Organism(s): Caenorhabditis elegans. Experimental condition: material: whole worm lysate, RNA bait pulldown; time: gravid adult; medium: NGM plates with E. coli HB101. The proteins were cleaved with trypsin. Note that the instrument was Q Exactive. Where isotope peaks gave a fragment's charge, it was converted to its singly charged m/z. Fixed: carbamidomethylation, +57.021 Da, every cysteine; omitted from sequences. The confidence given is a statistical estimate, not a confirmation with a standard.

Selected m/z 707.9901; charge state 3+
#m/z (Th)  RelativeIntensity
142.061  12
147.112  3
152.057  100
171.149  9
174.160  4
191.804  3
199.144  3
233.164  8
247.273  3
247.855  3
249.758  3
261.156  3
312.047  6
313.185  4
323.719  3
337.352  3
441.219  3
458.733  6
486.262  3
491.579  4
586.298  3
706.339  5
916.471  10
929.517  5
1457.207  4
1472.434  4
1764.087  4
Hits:
* LFNQENEDSEPIMFSGHK 0.60
* another sequence or form 0.40
Peak identities: 147.112 y(1) | 706.339 y(6) | 916.471 y(8) | 458.733 y(8)++ | 261.156 b(2) | 233.164 a(2)